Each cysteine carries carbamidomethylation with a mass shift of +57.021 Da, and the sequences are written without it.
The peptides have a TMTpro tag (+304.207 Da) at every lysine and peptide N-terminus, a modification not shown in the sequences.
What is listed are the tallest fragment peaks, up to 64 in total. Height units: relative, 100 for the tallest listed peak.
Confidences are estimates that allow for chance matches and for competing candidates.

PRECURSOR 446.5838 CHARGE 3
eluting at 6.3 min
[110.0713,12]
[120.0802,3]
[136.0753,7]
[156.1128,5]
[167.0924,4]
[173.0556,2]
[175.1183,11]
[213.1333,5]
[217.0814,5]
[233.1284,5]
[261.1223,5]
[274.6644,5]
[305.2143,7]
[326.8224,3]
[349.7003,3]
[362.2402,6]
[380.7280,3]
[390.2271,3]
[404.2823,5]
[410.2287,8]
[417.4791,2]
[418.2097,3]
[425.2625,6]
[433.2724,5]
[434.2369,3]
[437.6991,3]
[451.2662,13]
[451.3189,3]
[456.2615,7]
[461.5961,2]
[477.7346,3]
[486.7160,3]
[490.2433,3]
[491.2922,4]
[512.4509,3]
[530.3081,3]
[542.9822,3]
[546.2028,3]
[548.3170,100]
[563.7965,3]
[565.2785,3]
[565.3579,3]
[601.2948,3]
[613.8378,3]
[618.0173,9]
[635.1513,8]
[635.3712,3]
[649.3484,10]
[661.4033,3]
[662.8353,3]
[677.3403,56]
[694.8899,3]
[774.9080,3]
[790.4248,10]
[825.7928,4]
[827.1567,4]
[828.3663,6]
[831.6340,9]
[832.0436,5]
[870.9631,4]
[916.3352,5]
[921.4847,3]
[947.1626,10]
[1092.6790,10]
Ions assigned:
| m/z | ion |
|---|---|
| 136.0753 | Y immonium |
| 175.1183 | y1 |
| 233.1284 | int(PY-CO) |
| 261.1223 | int(PY) |
| 274.6644 | y4^2 |
| 305.2143 | tag ion |
| 362.2402 | b1 |
| 433.2724 | b2 |
| 434.2369 | y3-NH3 |
| 451.2662 | y3 |
| 530.3081 | y4-H2O |
| 548.3170 | y4 |
| 649.3484 | a4 |
| 661.4033 | y5 |
| 677.3403 | b4 |
| 790.4248 | b5 |
Putative peptide: GADELPYLR (0.99)
Theoretical neutral mass: 1336.7312 Da
Error: -1.2 ppm
Protein's organism: Homo sapiens
Order not fixed by the main ion series: D3-E4, Y7-L8

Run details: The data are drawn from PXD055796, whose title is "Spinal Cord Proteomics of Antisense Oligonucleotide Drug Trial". The biological source of the sample is Homo sapiens. Experimental condition: run type: fraction series; material: spinal cord tissue; extract: high-pH reversed-phase peptide fraction; fraction: 62. The peptides result from digestion with trypsin. The spectra come from Orbitrap Astral, and fragmentation was by HCD.